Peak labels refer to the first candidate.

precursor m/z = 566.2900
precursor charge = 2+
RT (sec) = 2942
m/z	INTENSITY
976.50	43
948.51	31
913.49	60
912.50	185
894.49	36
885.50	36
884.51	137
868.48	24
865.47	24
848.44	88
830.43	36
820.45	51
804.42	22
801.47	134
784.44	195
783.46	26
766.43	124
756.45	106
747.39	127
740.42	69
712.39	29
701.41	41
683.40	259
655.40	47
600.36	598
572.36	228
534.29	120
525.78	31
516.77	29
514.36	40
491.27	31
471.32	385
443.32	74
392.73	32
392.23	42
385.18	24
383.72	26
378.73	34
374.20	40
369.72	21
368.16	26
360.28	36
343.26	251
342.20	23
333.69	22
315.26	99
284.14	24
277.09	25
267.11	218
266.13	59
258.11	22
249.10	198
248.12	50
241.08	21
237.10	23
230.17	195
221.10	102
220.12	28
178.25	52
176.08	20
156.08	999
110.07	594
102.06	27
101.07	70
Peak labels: imm Q at 101.07, imm E at 102.06, imm H at 110.07, y1 at 156.08, intact tag at 230.17, internal QE at 258.11, y2-H2O at 266.13, y2-NH3 at 267.11, internal EM(+15.99) at 277.09, y2 at 284.14, a1 at 315.26, b1 at 343.26, y3-NH3 at 368.16, y3 at 385.18, a2 at 443.32, b2 at 471.32, precursor-CH4SO++ at 534.29, a3 at 572.36, b3 at 600.36, b4-CH4SO at 683.40, b4 at 747.39, b5-CH4SO at 784.44, a5 at 820.45, b5-H2O at 830.43, b5 at 848.44, b6-CH4SO at 912.50, a6 at 948.51, b6 at 976.50
Matches: {"(+229.16)-LQEM(+15.99)TQH": "99%"}
Theoretical neutral mass: 1130.5593 Da
Bond coverage: 6 of 6
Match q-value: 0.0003
Residues whose order the peaks leave open: none

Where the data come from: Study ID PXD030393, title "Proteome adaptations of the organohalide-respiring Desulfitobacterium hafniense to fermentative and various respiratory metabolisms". The specimen is from Desulfitobacterium hafniense DCB-2. Conditions of this sample: strain: DCB-2; material: cells; extract: OFF-Gel peptide fraction; fraction: 05. The proteins were cleaved with trypsin. Tandem mass spectra were obtained on Orbitrap Fusion Lumos by means of HCD fragmentation.